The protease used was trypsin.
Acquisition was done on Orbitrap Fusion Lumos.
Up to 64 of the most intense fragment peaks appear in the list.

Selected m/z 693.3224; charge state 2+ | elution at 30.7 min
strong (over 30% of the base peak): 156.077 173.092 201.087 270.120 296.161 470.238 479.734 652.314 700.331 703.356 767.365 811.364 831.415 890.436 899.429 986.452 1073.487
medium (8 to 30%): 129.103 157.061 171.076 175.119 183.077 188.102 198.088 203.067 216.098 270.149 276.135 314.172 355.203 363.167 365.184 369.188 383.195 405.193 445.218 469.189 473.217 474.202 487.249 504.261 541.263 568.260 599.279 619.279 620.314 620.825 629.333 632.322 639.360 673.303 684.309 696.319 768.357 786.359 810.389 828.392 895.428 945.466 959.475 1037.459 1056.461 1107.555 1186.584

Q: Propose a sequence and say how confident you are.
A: {"QSFQQAQVM(ox)M(ox)R": "99%"}

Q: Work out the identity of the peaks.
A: 831.42 y7-CH4SO; 899.43 b8-H2O; 767.37 y6; 703.36 y6-CH4SO; 696.32 y5; 363.17 b3; 568.26 y4; 959.48 y8-CH4SO; 632.32 y5-CH4SO; 504.26 y4-CH4SO; 684.31 precursor-H2O^2; 216.10 b2; 895.43 y7; 469.19 y3; 198.09 b2-H2O; 405.19 y3-CH4SO; 175.12 y1; 473.22 b4-H2O; 673.30 b6-NH3; 474.20 b4-NH3; 188.10 a2; 619.28 b5

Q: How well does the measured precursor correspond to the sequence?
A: The expected m/z is 693.3187, making the error +5.4 ppm.